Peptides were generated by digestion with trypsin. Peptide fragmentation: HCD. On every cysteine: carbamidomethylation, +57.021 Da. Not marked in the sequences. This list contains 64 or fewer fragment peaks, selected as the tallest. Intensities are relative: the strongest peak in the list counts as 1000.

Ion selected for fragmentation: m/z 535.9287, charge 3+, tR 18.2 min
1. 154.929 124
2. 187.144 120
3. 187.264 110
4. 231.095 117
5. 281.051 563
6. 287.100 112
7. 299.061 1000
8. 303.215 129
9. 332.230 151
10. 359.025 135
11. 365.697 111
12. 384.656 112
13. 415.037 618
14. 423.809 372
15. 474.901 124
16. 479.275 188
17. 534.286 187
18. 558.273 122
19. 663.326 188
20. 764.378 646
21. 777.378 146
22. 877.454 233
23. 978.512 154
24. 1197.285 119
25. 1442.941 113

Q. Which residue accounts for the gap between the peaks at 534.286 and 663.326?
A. The gap is 129.040, which matches glutamate (E), residue mass 129.043.

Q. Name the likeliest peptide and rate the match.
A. NGDLNNTLTESDGKK [almost certain]

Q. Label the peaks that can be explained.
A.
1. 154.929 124 unknown
2. 187.144 120 unknown
3. 187.264 110 unknown
4. 231.095 117 unknown
5. 281.051 563 unknown
6. 287.100 112 b3
7. 299.061 1000 unknown
8. 303.215 129 unknown
9. 332.230 151 y3
10. 359.025 135 unknown
11. 365.697 111 unknown
12. 384.656 112 unknown
13. 415.037 618 unknown
14. 423.809 372 unknown
15. 474.901 124 unknown
16. 479.275 188 unknown
17. 534.286 187 y5
18. 558.273 122 unknown
19. 663.326 188 y6
20. 764.378 646 y7
21. 777.378 146 unknown
22. 877.454 233 y8
23. 978.512 154 y9
24. 1197.285 119 unknown
25. 1442.941 113 unknown

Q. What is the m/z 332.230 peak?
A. The identity of the m/z 332.230 peak is y3: the last 3 residues (GKK), charge 1+.

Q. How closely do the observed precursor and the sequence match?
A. The theoretical value, m/z 535.9287, yields a relative error of 0.0 ppm.